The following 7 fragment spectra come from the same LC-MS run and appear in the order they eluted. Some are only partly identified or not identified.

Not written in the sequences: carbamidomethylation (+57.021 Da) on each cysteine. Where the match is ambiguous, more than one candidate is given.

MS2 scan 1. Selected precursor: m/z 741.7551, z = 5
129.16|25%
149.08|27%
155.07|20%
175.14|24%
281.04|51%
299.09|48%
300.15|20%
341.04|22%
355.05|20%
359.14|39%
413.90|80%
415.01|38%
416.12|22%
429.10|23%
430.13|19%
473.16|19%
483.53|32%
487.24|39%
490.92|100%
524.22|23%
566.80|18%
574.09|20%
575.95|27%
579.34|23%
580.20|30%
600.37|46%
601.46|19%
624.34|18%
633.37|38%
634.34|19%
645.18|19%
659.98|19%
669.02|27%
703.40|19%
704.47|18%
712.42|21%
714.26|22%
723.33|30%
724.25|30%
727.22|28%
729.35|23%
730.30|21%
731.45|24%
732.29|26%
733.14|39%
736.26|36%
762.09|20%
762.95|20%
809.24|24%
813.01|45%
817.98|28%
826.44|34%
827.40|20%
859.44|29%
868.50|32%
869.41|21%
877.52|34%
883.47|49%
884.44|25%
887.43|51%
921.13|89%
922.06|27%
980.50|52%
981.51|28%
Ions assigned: y9++ = 490.92, y18++ = 921.13, y7++ = 413.90, y9 = 980.50, y8 = 883.47, y5 = 600.37, y16++ or b26+++ = 813.01, y4 = 487.24, y3 or a3 = 359.14, b13++ = 633.37, b9 or y17++ = 877.52, y7 = 826.44, b19++ = 868.50, b19-H2O++ or b9-H2O = 859.44, y9 isotope = 981.51, b18++ = 817.98, b14++ = 669.02, b12++ = 575.95, b7-NH3 = 732.29, y8 isotope = 884.44, y1 = 175.14, y6 = 729.35, b4 = 524.22, b15++ or y6-NH3 = 712.42, y7 isotope = 827.40, y5 isotope = 601.46
Potential peptides:
1. EKEHPAGGASGEDASGPGTQSETAGKTDAPGPELQALR with an M+1 precursor, probability 99%
Modifications: none; Intensity explained: 50%; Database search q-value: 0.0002; Protein: Nuclear mitotic apparatus protein 1 (Numa1, E9Q7G0)

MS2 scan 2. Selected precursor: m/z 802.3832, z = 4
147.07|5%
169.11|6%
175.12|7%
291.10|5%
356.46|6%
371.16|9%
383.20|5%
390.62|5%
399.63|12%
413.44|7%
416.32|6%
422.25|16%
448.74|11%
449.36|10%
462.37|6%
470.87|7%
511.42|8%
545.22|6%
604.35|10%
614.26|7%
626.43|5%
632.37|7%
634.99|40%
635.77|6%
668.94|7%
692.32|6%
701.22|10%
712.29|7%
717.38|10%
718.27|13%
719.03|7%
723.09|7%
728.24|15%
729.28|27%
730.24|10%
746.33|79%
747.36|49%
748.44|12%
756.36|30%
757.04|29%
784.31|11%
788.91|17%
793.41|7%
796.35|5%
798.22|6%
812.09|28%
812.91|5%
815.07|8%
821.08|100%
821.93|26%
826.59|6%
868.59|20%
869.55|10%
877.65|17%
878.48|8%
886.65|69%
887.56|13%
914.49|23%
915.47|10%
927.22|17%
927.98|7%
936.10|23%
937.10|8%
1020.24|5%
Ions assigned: y16++ = 821.08, b6 = 746.33, y17++ = 886.65, b6 isotope = 747.36, y12++ = 634.99, y15++ or y22+++ = 756.36, y16-H2O++ = 812.09, b6-NH3 = 729.28, y18++ = 936.10, y23+++ = 788.91, b7++ = 422.25, b6-H2O or y14++ = 728.24, b13++ or a6 = 718.27, b6-NH3 isotope = 730.24, b11++ or a5 = 604.35, y3 = 371.16, b8++ = 470.87, b12++ = 668.94, y1 = 175.12, b5 = 632.37, y6 = 712.29, b5-H2O = 614.26, b4 = 545.22, y13++ = 692.32
Potential peptides:
1. RPQYSNPPVQ[-17.0265]GEVMEGADNQGAGEQGRPVR, probability 60%
2. RPQYSN[-17.0265]PPVQGEVMEGADNQGAGEQGRPVR, probability 5%
The peaks do not settle the modification site.

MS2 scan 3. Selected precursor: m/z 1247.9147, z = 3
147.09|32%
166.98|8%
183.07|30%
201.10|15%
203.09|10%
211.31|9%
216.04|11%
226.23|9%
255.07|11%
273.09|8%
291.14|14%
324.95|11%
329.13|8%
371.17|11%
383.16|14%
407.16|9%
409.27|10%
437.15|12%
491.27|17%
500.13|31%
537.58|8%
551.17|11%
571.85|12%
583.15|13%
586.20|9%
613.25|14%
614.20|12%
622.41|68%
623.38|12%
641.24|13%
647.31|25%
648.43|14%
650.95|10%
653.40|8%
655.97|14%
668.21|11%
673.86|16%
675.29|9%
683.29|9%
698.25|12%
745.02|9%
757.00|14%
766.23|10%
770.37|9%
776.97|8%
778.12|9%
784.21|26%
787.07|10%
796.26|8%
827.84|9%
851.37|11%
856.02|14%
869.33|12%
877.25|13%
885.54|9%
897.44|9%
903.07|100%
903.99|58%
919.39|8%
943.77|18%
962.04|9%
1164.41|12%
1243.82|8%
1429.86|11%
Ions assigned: y18++ = 903.07, y1 = 147.09, y7 = 647.31, y12 = 1164.41, b6-NH3 = 698.25, b2 = 216.04, b4-NH3 = 409.27, y15++ = 770.37, b5 = 586.20
Potential peptides:
1. SQPLCEPAPLSGTSASPSPAPPACSQPAPDHPSSAASK with an M+2 precursor, probability 55%

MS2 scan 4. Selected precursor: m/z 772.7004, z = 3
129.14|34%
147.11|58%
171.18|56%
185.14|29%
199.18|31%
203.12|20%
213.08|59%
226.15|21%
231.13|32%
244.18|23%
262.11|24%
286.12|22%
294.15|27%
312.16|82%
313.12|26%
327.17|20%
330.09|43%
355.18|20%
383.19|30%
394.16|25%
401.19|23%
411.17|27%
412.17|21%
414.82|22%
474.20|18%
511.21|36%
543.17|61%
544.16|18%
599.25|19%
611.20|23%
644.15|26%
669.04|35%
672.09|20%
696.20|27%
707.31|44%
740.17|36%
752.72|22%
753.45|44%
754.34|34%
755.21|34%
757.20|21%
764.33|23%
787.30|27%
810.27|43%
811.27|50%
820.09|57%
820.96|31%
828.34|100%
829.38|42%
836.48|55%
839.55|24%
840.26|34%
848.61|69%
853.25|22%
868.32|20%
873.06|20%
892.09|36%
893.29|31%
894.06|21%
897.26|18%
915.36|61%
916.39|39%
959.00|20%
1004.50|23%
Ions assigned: no ion series assigned
Potential peptides: none found

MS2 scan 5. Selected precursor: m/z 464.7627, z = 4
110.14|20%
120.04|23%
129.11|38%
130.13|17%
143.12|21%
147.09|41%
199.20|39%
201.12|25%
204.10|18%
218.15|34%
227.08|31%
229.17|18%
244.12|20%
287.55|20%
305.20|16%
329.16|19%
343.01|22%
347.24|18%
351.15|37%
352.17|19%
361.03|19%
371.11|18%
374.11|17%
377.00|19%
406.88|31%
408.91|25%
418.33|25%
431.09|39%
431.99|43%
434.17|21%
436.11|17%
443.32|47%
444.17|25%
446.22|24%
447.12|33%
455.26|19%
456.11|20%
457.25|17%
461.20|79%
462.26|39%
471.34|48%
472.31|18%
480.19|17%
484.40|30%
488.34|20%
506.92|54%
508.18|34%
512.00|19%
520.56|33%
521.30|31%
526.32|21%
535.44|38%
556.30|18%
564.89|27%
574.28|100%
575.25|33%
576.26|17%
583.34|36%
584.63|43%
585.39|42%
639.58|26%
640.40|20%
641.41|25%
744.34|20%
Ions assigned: y5 = 574.28, y4 = 461.20, b8++ = 471.34, y1 = 147.09, y1-H2O = 129.11, y2 = 218.15, y5 isotope = 575.25, b7++ = 406.88, y2-NH3 = 201.12, b12++ = 641.41, y7 = 744.34, y3-H2O = 329.16, y3 = 347.24
Potential peptides:
1. IRKEGLDEVAGIINEAK with an M+1 precursor, probability 99%
Modifications: none; Intensity explained: 28%; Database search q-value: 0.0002; Protein: Cytoskeleton-associated protein 5 (Ckap5, A2AGT5)

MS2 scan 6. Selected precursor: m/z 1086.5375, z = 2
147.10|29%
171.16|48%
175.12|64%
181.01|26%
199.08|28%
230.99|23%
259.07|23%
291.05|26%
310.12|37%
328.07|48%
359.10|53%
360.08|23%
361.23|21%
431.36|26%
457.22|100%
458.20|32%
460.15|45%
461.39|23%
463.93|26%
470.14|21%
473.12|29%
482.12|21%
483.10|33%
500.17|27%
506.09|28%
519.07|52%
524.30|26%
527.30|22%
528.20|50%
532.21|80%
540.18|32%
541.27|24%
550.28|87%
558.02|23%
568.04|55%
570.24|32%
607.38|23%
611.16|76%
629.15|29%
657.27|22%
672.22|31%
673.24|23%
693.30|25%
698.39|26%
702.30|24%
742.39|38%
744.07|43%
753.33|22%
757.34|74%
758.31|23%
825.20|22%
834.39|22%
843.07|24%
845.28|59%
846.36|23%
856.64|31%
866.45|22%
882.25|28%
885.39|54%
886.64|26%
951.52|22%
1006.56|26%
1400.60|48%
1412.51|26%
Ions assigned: b4 = 457.22, b6-H2O = 611.16, y7 = 757.34, y1 = 175.12, y8 = 885.39, y3 = 359.10, b5 = 528.20, b3 = 328.07, a2 = 171.16, b3-H2O = 310.12, b4 isotope = 458.20, y5-NH3 = 570.24, b6 = 629.15, y4 = 473.12, b2 = 199.08, a5 = 500.17, b2-H2O = 181.01, y7 isotope = 758.31
Potential peptides:
1. PTEEATMETSPIQGLNNALR, probability 99%
Modifications: none; Precursor error: +3.5 ppm; Intensity explained: 37%; Protein: Midasin (Mdn1, A2ANY6)

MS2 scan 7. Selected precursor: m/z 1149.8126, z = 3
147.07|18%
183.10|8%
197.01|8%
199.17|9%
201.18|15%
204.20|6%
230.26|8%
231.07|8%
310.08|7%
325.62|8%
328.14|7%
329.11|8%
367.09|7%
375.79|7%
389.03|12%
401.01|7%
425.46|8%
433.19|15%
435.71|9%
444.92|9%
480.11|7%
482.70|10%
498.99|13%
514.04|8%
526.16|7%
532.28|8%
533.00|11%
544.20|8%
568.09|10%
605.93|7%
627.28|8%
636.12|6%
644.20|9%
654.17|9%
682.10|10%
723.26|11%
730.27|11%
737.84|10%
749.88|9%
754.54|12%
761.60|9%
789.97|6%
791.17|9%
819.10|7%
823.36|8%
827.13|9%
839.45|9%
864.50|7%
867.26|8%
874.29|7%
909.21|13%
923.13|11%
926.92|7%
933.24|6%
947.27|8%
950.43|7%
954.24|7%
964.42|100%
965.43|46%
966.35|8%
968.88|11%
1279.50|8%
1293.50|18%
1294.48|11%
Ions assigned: y8 = 964.42, y8 isotope = 965.43, y11 = 1293.50, b4 = 433.19, y11 isotope = 1294.48, b7 = 730.27, y5 = 682.10, y8++ = 482.70, b2-H2O = 199.17, y7 = 867.26, b5-H2O = 544.20, y9++ = 532.28, b9 = 874.29, b3-H2O = 328.14, b15++ = 789.97
Potential peptides:
1. ESESEPAGSGEMEEEEMDSITEVPANCSFLR with an M+1 precursor, probability 90%
Modifications: only the fixed ones; Intensity explained: 38%; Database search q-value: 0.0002; Protein: A-kinase anchor protein 13 (Akap13, E9Q394)

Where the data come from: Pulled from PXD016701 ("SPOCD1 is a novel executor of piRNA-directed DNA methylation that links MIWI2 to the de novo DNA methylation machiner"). Taxon: Mus musculus. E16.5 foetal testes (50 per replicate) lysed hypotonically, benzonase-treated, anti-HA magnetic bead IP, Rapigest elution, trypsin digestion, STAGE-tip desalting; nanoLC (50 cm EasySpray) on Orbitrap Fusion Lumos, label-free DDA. enzyme=trypsin. Acquired on Orbitrap Fusion Lumos with HCD. The fragment scans are low resolution (about ±0.5 m/z).